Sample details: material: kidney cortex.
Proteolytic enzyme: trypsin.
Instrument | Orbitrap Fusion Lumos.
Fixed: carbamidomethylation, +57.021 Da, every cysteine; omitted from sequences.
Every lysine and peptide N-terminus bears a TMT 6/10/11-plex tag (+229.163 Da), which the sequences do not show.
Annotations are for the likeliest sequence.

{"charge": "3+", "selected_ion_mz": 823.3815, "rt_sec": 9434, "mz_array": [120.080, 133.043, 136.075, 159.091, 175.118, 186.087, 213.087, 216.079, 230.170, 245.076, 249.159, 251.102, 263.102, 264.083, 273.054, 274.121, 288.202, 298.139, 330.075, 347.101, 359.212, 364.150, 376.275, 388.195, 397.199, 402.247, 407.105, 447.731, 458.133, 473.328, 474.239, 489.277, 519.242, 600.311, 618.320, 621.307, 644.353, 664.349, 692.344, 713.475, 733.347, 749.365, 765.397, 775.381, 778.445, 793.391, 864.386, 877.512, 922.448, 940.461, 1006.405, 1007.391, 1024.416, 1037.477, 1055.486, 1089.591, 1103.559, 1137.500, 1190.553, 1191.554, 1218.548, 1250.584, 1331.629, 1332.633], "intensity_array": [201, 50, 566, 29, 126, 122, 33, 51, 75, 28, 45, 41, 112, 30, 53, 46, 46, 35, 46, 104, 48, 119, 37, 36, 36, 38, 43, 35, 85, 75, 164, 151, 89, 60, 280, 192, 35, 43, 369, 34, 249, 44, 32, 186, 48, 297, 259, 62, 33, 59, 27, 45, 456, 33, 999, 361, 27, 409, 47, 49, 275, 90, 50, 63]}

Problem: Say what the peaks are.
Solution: 175.118 -> y1 +R, 288.202 -> y2 +L, 402.247 -> y3 +N, 489.277 -> y4 +S, 618.320 -> y5 +E, 733.347 -> y6 +D, 864.386 -> y7 +M, 1024.416 -> y8 +C, 1137.500 -> y9 +L, 1250.584 -> y10 +I, 359.212 -> b1 +E, 474.239 -> b2 +D, 621.307 -> b3 +F, 692.344 -> b4 +A, 793.391 -> b5 +T, 940.461 -> b6 +F, 1055.486 -> b7 +D, 1218.548 -> b8 +Y, 1331.629 -> b9 +I, 600.311 -> y5-H2O, 1006.405 -> y8-H2O, 1007.391 -> y8-NH3, 775.381 -> b5-H2O, 922.448 -> b6-H2O, 1037.477 -> b7-H2O, 664.349 -> a4, 765.397 -> a5, 1190.553 -> a8, 245.076 -> internal DE, 263.102 -> internal DF, 274.121 -> internal LC, 364.150 -> internal TFD, 407.105 -> internal CMD, 120.080 -> immonium F, 133.043 -> immonium C(cam), 136.075 -> immonium Y, 230.170 -> cleaved tag, 1191.554 -> a8 isotope, 1332.633 -> b9 isotope

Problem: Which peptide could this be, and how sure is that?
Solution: EDFATFDYILCMDESNLR
P(correct): 0.99

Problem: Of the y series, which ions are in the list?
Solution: y1, y2, y3, y4, y5, y6, y7, y8, y9 and y10.

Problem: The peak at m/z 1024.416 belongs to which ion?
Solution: m/z 1024.416 is due to y8, that is, the last 8 residues (CMDESNLR), charge 1+.

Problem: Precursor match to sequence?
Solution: That is an error of -0.5 ppm, since the calculated m/z is 823.3819.

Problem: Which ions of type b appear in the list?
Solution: b1, b2, b3, b4, b5, b6, b7, b8 and b9.